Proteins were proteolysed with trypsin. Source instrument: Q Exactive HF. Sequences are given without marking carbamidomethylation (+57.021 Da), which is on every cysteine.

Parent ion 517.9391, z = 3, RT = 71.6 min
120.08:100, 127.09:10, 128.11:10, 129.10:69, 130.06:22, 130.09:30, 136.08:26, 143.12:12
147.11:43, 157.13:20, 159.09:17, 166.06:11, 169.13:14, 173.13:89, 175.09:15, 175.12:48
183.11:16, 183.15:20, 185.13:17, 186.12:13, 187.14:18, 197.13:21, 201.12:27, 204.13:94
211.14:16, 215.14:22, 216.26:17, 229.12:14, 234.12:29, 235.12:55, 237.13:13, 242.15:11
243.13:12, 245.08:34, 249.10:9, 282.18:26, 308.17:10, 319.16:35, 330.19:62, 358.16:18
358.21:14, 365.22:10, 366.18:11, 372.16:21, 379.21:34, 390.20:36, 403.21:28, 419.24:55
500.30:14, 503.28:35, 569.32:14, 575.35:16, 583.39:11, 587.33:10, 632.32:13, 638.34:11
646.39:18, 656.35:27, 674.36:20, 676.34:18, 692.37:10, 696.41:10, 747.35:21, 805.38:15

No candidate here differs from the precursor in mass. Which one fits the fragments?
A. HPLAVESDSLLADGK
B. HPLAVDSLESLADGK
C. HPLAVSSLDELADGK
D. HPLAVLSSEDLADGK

Answer: C
Ion matches (b and y): 7 for A, 7 for B, 10 for C and 8 for D.

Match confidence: 0.99
Identified fragments:
mz,ion
204.13,y2
129.10,y1-H2O
330.19,b3-H2O
235.12,b2
419.24,b4
147.11,y1
390.20,y4
319.16,y3
503.28,y5
130.09,y1-NH3
282.18,int(PLA)
747.35,y7
674.36,b7-H2O
358.16,int(LDE)
500.30,b5-H2O
632.32,y6
186.12,y2-H2O
692.37,b7
587.33,b6-H2O